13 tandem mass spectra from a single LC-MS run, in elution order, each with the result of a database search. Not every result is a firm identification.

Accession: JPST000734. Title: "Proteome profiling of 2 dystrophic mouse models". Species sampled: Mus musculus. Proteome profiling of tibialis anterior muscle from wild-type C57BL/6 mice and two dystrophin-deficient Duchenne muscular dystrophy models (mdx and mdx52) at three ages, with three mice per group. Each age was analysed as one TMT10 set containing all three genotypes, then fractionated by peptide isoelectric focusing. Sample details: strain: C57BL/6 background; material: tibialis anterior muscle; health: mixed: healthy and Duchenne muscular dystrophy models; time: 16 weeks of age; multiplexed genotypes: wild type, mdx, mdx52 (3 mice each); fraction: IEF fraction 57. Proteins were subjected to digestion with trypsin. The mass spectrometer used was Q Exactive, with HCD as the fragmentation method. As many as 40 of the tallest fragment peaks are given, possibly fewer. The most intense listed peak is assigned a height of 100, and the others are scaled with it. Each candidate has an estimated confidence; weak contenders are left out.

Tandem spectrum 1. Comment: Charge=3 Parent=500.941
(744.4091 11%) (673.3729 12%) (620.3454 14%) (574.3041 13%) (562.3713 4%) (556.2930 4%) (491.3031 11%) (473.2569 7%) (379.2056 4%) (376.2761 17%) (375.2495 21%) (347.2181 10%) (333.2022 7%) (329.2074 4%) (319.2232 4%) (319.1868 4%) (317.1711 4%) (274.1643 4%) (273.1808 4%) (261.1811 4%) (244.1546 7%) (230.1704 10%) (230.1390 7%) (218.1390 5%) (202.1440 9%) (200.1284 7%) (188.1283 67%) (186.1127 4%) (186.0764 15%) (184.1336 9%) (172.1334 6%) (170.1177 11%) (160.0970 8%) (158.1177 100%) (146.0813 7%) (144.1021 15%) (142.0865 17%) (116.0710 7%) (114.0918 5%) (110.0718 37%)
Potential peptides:
#1 (tmt)-NETVAHEDK(tmt) [almost certain, 99%]
Peak assignments: 110.0718 (H immonium), 376.2761 (y1), 620.3454 (y3), 574.3041 (b3), 673.3729 (b4), 744.4091 (b5), 491.3031 (y2), 230.1704 (cleaved tag), 473.2569 (b2), 379.2056 (y4^2), 556.2930 (b3-H2O)

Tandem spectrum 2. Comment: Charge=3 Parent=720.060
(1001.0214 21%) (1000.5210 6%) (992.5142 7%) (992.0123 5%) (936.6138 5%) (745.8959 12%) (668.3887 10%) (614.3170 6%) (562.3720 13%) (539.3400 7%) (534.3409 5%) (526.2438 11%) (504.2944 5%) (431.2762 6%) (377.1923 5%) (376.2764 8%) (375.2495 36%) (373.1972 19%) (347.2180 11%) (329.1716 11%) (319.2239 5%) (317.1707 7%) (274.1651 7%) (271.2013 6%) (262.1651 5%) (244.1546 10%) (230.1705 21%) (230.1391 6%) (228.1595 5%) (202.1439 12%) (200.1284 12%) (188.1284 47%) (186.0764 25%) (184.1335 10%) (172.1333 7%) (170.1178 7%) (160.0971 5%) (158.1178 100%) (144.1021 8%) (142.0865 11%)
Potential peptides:
#1 (tmt)-K(tmt)ESEASREDEYK(tmt) [highly likely, 90%]
Peak assignments: 230.1705 (cleaved tag), 745.8959 (b9^2), 668.3887 (y3), 376.2764 (y1), 539.3400 (y2)

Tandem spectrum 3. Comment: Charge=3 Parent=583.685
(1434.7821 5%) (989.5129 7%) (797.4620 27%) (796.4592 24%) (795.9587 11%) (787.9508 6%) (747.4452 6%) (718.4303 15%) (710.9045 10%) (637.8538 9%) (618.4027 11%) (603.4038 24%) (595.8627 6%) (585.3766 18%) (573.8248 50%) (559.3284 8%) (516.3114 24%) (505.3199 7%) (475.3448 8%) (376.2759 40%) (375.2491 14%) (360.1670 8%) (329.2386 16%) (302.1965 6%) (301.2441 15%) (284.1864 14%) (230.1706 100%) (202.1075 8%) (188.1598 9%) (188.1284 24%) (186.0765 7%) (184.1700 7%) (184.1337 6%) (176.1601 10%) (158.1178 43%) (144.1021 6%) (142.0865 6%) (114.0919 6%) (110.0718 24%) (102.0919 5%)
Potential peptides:
#1 (tmt)-VTEK(tmt)DDQVK(tmt) [almost certain, 99%]
Peak assignments: 230.1706 (cleaved tag), 573.8248 (b6^2), 376.2759 (y1), 516.3114 (b5^2), 603.4038 (y3), 329.2386 (b1), 301.2441 (a1), 718.4303 (y4), 710.9045 (y8^2), 637.8538 (b7^2), 475.3448 (y2), 559.3284 (b3), 595.8627 (y6^2)

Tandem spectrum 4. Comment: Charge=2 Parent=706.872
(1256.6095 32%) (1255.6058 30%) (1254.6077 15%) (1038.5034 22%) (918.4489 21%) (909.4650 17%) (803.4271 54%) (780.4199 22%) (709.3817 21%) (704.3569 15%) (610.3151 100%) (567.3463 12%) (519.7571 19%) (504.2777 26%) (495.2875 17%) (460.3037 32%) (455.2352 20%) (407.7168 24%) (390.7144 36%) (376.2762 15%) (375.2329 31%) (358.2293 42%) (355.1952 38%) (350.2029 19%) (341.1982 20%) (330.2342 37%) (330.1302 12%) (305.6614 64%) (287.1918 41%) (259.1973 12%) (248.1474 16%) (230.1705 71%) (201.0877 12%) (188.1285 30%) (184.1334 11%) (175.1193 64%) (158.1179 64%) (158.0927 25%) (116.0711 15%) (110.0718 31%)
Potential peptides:
#1 (tmt)-GAHDVAEELSR [almost certain, 99%]
Peak assignments: 610.3151 (b4), 230.1705 (cleaved tag), 175.1193 (y1), 803.4271 (y7), 358.2293 (b2), 287.1918 (b1), 355.1952 (b5^2), 330.2342 (a2), 390.7144 (b6^2), 375.2329 (y3), 110.0718 (H immonium), 504.2777 (y4), 158.0927 (y1-NH3), 1038.5034 (b8), 780.4199 (b6), 709.3817 (b5), 918.4489 (y8), 455.2352 (b7^2), 519.7571 (b8^2), 909.4650 (b7), 495.2875 (b3), 704.3569 (y6), 330.1302 (int. AEE), 259.1973 (a1), 201.0877 (int. AE)

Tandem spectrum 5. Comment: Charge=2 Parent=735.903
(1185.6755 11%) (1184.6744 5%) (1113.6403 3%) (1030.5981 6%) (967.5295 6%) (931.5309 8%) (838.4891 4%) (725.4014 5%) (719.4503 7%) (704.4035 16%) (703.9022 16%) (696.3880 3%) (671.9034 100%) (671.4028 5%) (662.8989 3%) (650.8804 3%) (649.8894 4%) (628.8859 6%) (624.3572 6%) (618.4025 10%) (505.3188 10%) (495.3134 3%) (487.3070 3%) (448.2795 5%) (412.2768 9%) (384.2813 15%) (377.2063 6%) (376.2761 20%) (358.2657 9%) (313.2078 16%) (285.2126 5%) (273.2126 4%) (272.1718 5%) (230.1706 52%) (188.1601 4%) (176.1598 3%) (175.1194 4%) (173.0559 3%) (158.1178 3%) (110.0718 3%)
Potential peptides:
#1 (tmt)-M(ox)VM(ox)ETIEK(tmt) [highly likely, 90%]
Peak assignments: 230.1706 (cleaved tag), 376.2761 (y1), 704.4035 (p-CH4SO^2+i), 703.9022 (p-CH4SO^2), 505.3188 (y2), 618.4025 (y3), 412.2768 (b2-CH4SO), 358.2657 (y1-H2O), 931.5309 (y6-CH4SO), 719.4503 (y4), 1030.5981 (y7-CH4SO), 377.2063 (b1), 448.2795 (a2), 487.3070 (y2-H2O)

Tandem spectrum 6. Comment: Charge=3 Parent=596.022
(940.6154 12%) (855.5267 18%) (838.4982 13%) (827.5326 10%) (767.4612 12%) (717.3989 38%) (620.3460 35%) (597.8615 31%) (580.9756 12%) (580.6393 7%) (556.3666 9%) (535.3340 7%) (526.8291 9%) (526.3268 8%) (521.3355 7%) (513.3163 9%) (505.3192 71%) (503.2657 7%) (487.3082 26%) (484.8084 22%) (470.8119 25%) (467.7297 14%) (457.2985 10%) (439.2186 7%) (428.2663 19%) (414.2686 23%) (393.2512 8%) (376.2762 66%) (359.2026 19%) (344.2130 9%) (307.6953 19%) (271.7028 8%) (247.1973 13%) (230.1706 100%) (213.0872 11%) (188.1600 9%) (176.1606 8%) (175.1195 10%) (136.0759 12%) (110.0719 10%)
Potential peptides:
#1 (tmt)-LRDLGALTPDEK(tmt) [almost certain, 99%]
Peak assignments: 230.1706 (cleaved tag), 505.3192 (y2), 376.2762 (y1), 717.3989 (y4), 620.3460 (y3), 487.3082 (y2-H2O), 484.8084 (b7^2), 359.2026 (y4^2), 307.6953 (b3^2), 428.2663 (b6^2), 855.5267 (b6), 838.4982 (b6-NH3), 767.4612 (b5-NH3), 213.0872 (int. PD), 827.5326 (a6), 526.8291 (b8-H2O^2+i), 526.3268 (b8-H2O^2), 535.3340 (b8^2)

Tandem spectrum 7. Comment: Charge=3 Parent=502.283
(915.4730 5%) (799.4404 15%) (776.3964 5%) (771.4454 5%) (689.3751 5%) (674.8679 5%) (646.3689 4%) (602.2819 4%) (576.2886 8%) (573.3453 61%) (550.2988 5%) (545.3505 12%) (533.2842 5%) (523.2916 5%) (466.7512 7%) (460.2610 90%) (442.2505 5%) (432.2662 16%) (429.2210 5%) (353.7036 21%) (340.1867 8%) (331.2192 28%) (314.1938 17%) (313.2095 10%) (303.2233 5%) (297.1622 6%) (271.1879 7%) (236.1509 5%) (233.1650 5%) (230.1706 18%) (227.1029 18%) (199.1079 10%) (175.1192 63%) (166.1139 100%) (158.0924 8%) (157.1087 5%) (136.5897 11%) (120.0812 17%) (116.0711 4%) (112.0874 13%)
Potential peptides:
#1 (tmt)-TELPELFDRR [almost certain, 99%]
Peak assignments: 166.1139 (y2^2), 460.2610 (b2), 175.1192 (y1), 573.3453 (b3), 331.2192 (b1), 353.7036 (y5^2), 230.1706 (cleaved tag), 227.1029 (int. PE), 314.1938 (y2-NH3), 120.0812 (F immonium), 432.2662 (a2), 799.4404 (b5), 112.0874 (R-NH3 immonium), 545.3505 (a3), 313.2095 (y2-H2O), 199.1079 (int. PE-CO), 158.0924 (y1-NH3), 340.1867 (int. ELP), 576.2886 (y4-NH3), 466.7512 (y7^2), 297.1622 (y4^2), 303.2233 (a1), 915.4730 (y7-NH3), 771.4454 (a5), 157.1087 (y1-H2O), 523.2916 (y8^2), 429.2210 (y3-NH3), 689.3751 (y5-NH3), 442.2505 (b2-H2O), 602.2819 (int. PELFD)

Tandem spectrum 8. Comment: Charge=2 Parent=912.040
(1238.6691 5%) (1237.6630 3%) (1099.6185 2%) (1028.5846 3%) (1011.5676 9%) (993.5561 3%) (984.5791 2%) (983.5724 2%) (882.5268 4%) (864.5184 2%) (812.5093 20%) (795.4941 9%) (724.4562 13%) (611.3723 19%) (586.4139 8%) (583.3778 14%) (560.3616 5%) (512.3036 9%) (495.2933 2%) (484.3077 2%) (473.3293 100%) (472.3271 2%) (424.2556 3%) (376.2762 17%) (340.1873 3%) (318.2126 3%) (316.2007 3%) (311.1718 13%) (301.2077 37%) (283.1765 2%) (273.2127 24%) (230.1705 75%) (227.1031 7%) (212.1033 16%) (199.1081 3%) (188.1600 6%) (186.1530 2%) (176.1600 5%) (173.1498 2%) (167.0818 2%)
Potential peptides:
#1 (tmt)-APNVLASEPEIPK(tmt) [almost certain, 99%]
Peak assignments: 473.3293 (y2), 230.1705 (cleaved tag), 301.2077 (b1), 273.2127 (a1), 812.5093 (y5), 611.3723 (b4), 376.2762 (y1), 212.1033 (int. PN), 583.3778 (a4), 311.1718 (int. PNV), 724.4562 (b5), 512.3036 (b3), 1011.5676 (b8), 795.4941 (b6), 586.4139 (y3), 227.1031 (int. EP), 1238.6691 (b10+i), 882.5268 (b7), 1237.6630 (b10), 993.5561 (b8-H2O), 424.2556 (int. PNVL), 199.1081 (int. EP-CO), 340.1873 (int. PEI), 1028.5846 (y7), 495.2933 (int. PNVLA), 984.5791 (a8+i), 983.5724 (a8), 864.5184 (b7-H2O), 484.3077 (a3), 1099.6185 (y8)

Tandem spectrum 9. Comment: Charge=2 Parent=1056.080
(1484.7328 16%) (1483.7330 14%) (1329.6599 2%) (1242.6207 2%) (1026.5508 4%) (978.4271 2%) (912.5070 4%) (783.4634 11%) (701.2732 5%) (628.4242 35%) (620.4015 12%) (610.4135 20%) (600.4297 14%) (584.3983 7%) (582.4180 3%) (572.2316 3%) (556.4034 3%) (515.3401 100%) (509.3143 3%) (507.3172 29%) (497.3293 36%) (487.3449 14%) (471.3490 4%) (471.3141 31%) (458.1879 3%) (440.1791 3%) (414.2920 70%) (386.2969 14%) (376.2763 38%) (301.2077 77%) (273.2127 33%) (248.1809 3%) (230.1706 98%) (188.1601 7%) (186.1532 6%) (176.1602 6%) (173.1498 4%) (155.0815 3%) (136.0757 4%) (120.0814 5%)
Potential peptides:
#1 (tmt)-ALTLPGSSENEYIMK(tmt) [almost certain, 99%]
Peak assignments: 515.3401 (b3), 230.1706 (cleaved tag), 301.2077 (b1), 414.2920 (b2), 376.2763 (y1), 497.3293 (b3-H2O), 628.4242 (b4), 273.2127 (a1), 507.3172 (y2), 610.4135 (b4-H2O), 1484.7328 (y11+i), 386.2969 (a2), 1483.7330 (y11), 487.3449 (a3), 600.4297 (a4), 620.4015 (y3), 783.4634 (y4), 1026.5508 (y6), 136.0757 (Y immonium), 912.5070 (y5), 458.1879 (int. PGSSE), 155.0815 (int. PG), 572.2316 (int. PGSSEN), 1242.6207 (y8), 1329.6599 (y9)

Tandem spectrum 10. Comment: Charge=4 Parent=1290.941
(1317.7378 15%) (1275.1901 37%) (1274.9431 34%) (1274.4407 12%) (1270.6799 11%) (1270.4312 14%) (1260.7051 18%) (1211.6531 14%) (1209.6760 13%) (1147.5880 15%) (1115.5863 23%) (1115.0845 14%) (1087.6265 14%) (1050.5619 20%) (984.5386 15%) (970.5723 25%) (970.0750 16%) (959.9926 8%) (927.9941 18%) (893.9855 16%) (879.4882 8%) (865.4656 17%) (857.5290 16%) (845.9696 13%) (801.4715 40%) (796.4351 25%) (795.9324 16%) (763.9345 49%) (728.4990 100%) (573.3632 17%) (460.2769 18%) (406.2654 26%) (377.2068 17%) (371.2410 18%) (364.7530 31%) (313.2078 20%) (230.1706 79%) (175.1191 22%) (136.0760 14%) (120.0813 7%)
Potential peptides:
#1 (tmt)-MFIIDK(tmt)VDGDVC(cam)SLNEFSITGSTYAPEGEVLK(tmt)NDK(tmt)PVR [about even, 60%]
Peak assignments: 728.4990 (y4), 230.1706 (cleaved tag), 364.7530 (y4^2), 970.5723 (y13^2+i), 175.1191 (y1), 371.2410 (y3), 970.0750 (y13^2), 136.0760 (Y immonium), 1209.6760 (y18^2), 120.0813 (F immonium)

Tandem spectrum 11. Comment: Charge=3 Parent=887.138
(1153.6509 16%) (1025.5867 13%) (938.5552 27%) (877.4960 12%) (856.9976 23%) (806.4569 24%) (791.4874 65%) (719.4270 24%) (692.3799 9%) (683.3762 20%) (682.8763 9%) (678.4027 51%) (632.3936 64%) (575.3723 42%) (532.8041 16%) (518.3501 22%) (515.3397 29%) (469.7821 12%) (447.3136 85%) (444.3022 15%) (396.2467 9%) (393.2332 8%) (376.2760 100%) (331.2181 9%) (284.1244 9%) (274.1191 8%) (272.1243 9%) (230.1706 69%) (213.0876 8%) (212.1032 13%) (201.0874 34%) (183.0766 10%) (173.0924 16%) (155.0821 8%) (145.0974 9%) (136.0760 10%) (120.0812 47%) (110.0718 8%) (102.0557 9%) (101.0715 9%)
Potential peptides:
#1 (tmt)-TLAYLFSGAQTAEAEASSGGAAK(tmt) [almost certain, 99%]
Peak assignments: 376.2760 (y1), 447.3136 (y2), 230.1706 (cleaved tag), 791.4874 (b5), 632.3936 (y5), 678.4027 (b4), 120.0812 (F immonium), 575.3723 (y4), 201.0874 (int. AE), 515.3397 (b3), 938.5552 (b6), 806.4569 (y7), 719.4270 (y6), 518.3501 (y3), 173.0924 (int. TA), 1153.6509 (b9), 444.3022 (b2), 1025.5867 (b7), 877.4960 (y8), 183.0766 (int. AE-H2O), 136.0760 (Y immonium), 272.1243 (int. AEA), 331.2181 (b1), 145.0974 (int. TA-CO), 102.0557 (E immonium), 101.0715 (Q immonium), 155.0821 (int. TA-H2O)

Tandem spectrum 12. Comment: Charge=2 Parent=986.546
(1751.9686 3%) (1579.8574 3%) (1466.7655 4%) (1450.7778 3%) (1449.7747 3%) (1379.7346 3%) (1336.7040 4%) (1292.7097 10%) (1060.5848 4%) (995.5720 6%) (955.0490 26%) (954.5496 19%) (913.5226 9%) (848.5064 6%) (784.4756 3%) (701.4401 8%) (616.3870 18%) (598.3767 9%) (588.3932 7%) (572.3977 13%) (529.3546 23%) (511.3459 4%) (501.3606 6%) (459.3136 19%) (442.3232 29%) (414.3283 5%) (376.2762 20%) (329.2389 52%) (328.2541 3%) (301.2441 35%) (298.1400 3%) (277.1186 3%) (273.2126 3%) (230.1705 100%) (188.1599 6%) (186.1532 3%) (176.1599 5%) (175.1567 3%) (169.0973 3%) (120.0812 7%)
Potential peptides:
#1 (tmt)-VLSSPAEFFELM(ox)K(tmt) [almost certain, 99%]
Peak assignments: 230.1705 (cleaved tag), 329.2389 (b1), 301.2441 (a1), 442.3232 (b2), 955.0490 (p-CH4SO^2+i), 529.3546 (b3), 376.2762 (y1), 954.5496 (p-CH4SO^2), 459.3136 (y2-CH4SO), 616.3870 (b4), 572.3977 (y3-CH4SO), 1292.7097 (y9-CH4SO), 598.3767 (b4-H2O), 913.5226 (b7), 701.4401 (y4-CH4SO), 120.0812 (F immonium), 588.3932 (a4), 995.5720 (y6-CH4SO), 501.3606 (a3), 848.5064 (y5-CH4SO), 414.3283 (a2), 1060.5848 (b8), 1466.7655 (y11-CH4SO), 1336.7040 (b10), 511.3459 (b3-H2O), 298.1400 (int. PAE), 784.4756 (b6), 1450.7778 (b11+i), 169.0973 (int. PA), 1449.7747 (b11), 1579.8574 (y12-CH4SO), 1379.7346 (y10-CH4SO), 277.1186 (int. EF)

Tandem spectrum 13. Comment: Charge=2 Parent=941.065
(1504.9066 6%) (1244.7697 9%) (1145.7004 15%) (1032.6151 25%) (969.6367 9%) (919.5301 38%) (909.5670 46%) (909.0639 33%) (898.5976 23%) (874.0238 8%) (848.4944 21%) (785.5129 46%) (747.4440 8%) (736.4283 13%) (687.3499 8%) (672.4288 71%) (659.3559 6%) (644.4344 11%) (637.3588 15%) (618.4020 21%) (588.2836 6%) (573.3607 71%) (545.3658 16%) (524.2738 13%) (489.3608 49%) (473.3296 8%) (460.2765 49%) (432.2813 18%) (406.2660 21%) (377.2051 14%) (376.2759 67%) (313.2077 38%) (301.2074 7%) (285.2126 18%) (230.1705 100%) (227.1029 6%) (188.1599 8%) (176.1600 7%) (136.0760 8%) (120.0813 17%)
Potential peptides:
#1 (tmt)-M(ox)FLVLIATEELK(tmt) [almost certain, 99%]
Peak assignments: 230.1705 (cleaved tag), 672.4288 (b4-CH4SO), 573.3607 (b3-CH4SO), 376.2759 (y1), 489.3608 (y2), 460.2765 (b2-CH4SO), 909.5670 (p-CH4SO^2+i), 785.5129 (b5-CH4SO), 919.5301 (y6), 909.0639 (p-CH4SO^2), 1032.6151 (y7), 898.5976 (b6-CH4SO), 848.4944 (y5), 618.4020 (y3), 120.0813 (F immonium), 1145.7004 (y8), 637.3588 (b3), 377.2051 (b1), 736.4283 (b4), 524.2738 (b2), 969.6367 (b7-CH4SO), 1244.7697 (y9), 747.4440 (y4)